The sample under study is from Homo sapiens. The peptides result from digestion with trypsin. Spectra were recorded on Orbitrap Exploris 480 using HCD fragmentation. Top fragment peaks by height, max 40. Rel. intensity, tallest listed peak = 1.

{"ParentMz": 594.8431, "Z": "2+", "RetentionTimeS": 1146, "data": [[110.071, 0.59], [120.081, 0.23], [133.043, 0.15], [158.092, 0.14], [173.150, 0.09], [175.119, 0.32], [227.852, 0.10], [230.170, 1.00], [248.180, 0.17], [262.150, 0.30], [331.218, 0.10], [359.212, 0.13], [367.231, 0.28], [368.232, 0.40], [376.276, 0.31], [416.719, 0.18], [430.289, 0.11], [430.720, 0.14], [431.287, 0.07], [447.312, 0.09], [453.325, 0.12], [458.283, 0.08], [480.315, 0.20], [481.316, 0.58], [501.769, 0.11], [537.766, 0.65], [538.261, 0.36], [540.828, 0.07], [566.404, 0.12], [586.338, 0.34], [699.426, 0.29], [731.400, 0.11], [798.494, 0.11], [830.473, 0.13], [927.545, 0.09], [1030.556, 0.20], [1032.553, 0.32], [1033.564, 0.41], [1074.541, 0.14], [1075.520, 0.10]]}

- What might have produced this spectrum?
  [TMT6plex]-EVQIEVSR
Est. probability: 95%

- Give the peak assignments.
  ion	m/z
tag ion	230.170
b3	586.338
y1	175.119
y2	262.150
b4	699.426
y1-NH3	158.092
b1	359.212
y7	830.473
a2	430.289
y6	731.400
a1	331.218
b6	927.545
b2	458.283

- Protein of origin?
  Netrin receptor UNC5B (UNC5B, Q8IZJ1), residues 107 to 114.

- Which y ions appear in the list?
  y1, y2, y6 and y7.